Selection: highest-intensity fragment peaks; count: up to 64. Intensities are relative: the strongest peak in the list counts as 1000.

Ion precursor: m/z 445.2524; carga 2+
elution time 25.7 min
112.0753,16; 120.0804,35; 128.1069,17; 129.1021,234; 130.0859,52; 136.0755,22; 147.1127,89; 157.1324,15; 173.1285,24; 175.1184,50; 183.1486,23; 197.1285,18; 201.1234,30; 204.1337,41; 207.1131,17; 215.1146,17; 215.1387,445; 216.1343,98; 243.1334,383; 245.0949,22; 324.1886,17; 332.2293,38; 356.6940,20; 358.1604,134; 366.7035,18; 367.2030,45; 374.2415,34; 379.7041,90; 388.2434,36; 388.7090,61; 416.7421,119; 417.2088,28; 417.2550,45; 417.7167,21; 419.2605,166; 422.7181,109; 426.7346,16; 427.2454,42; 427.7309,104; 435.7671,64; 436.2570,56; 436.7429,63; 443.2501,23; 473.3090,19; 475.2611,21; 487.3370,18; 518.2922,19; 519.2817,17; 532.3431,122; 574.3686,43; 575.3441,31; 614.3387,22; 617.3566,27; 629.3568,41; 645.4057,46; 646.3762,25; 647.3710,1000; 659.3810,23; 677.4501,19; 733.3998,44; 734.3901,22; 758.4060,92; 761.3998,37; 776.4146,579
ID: IEDISKGK
Match confidence: very strong
Modified residues: none
Elemental formula: C38H68N10O14
Error: -1.6 ppm
Intensity explained: 72%
Observed mass: 888.490 Da
Residues the ladder does not order: none
Annotation:
  147.1127 y1
  204.1337 y2
  332.2293 y3
  419.2605 y4
  532.3431 y5
  647.3710 y6
  324.1886 y6++
  776.4146 y7
  388.7090 y7++
  243.1334 b2
  358.1604 b3
  129.1021 y1-H2O
  130.0859 y1-NH3
  629.3568 y6-H2O
  758.4060 y7-H2O
  379.7041 y7-H2O++
  215.1387 a2
  436.7429 p-NH3++
  173.1285 int IS-CO
  201.1234 int IS
  216.1343 int SK

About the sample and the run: Spectra were acquired by HCD fragmentation. These are synthetic peptides, not a digest.